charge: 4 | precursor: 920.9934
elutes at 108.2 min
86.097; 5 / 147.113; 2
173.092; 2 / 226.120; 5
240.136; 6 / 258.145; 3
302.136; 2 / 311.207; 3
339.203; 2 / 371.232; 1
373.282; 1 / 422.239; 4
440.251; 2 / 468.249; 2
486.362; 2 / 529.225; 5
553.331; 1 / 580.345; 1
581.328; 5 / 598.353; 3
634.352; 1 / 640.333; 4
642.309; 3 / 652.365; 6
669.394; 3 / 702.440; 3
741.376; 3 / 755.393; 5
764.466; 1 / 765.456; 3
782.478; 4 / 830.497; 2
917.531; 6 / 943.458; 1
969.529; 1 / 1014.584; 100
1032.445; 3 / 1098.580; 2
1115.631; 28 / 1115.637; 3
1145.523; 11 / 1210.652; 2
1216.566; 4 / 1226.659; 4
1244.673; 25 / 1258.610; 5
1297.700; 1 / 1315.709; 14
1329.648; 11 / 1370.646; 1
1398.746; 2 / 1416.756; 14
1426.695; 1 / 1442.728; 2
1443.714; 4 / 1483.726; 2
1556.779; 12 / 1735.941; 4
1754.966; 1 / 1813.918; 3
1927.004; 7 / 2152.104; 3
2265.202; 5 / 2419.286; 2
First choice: GTVLNLALGFSHPVDYELPAGITAETPSQTDILIK [0.99]
PTMs: none
Elemental formula: C167H266N40O53
Precursor mass error: +2.6 ppm
Share of listed intensity explained: 77%
Backbone bonds with an ion: 20 of 34
Source protein: Large ribosomal subunit protein uL6 (rplF, A0AAN2L3A1)
Protein positions: 100-134
Peaks accounted for: 147.113 y1, 373.282 y3, 486.362 y4, 702.440 y6, 830.497 y7, 917.531 y8, 1014.584 y9, 1115.631 y10, 1244.673 y11, 1315.709 y12, 1416.756 y13, 1754.966 y17, 258.145 b3, 371.232 b4, 598.353 b6, 669.394 b7, 782.478 b8, 1210.652 b12, 1813.918 b17, 1927.004 b18, 2152.104 b21, 2265.202 b22, 1226.659 y11-H2O, 1297.700 y12-H2O, 1398.746 y13-H2O, 240.136 b3-H2O, 468.249 b5-NH3, 580.345 b6-H2O, 581.328 b6-NH3, 652.365 b7-NH3, 764.466 b8-H2O, 765.456 b8-NH3, 2419.286 b24-H2O, 173.092 int. TA, 226.120 int. PAG, 302.136 int. TAE, 339.203 int. LPAG, 440.251 int. PAGIT, 529.225 int. PSQTD, 642.309 int. PSQTDI, 86.097 imm. L/I

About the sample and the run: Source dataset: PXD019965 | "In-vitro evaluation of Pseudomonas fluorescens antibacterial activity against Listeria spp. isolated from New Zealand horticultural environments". Sample species: Pseudomonas fluorescens. Pseudomonas fluorescens isolates from an apple packhouse that inhibit Listeria on solid media were profiled by whole-cell lysate proteomics to compare secretion system proteins, especially the type VI secretion system, among strains. Four strains were analysed. Sample details: material: cells; medium: BHI broth; time: 24 h growth; extract: whole-cell lysate, tryptic digest. Enzymatic digestion was performed using trypsin. Mass spectrometer used: TripleTOF 6600.